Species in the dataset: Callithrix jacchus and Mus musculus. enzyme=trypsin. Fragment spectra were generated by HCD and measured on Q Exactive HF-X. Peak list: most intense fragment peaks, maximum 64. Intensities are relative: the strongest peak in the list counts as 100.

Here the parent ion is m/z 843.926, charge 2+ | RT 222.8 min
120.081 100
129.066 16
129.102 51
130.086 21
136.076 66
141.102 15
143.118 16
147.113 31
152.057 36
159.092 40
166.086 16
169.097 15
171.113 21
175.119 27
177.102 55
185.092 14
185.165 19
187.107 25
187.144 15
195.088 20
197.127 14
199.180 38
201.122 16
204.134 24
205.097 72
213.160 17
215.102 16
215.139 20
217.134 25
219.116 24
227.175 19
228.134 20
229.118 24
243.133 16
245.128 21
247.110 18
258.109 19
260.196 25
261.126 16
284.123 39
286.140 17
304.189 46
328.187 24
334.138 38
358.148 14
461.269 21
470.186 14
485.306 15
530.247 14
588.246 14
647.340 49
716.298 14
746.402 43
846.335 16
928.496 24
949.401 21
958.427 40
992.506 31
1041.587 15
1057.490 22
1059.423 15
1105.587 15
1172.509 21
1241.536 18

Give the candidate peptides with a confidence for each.
GFEFTLM(ox)VVGESGLGK
Conf.: very strong

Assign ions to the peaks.
mz,ion
147.113,y1
204.134,y2
461.269,y5
647.340,y7
746.402,y8
992.506,y10
1105.587,y11
205.097,b2
334.138,b3
129.102,y1-18
130.086,y1-17
187.107,y2-17
1041.587,y11-64
177.102,a2
228.134,int. GLG
286.140,int. VGE
120.081,imm(F)